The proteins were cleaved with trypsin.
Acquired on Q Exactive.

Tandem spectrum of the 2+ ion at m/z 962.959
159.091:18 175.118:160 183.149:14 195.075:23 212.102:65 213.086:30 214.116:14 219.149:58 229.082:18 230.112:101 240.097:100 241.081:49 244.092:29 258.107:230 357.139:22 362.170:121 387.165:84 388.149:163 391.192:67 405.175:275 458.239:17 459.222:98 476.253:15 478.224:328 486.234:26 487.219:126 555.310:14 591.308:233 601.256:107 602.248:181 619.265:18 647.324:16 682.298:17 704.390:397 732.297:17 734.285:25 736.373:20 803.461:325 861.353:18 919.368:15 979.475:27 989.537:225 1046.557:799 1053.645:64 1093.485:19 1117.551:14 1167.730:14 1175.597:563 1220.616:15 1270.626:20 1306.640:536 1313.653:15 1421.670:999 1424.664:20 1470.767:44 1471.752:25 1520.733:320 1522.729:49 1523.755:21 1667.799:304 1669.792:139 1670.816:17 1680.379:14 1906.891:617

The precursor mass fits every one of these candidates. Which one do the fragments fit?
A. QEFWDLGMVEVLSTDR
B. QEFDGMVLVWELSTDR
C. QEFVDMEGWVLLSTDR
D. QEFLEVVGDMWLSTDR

Choice C, QEFVDMEGWVLLSTDR. b and y ions that find a matching peak: 8 for A, 8 for B, 16 for C and 8 for D.

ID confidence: very high
Peak annotations: 159.091 imm. W, 175.118 y1+, 230.112 a2+, 240.097 b2-H2O+, 241.081 b2-NH3+, 258.107 b2+, 362.170 int. FVD, 387.165 b3-H2O+, 388.149 b3-NH3+, 391.192 y3+, 405.175 b3+, 478.224 y4+, 486.234 b4-H2O+, 487.219 b4-NH3+, 591.308 y5+, 601.256 b5-H2O+, 602.248 b5-NH3+, 619.265 b5+, 704.390 y6+, 732.297 b6-H2O+, 803.461 y7+, 989.537 y8+, 1046.557 y9+, 1175.597 y10+, 1306.640 y11+, 1421.670 y12+, 1520.733 y13+, 1667.799 y14+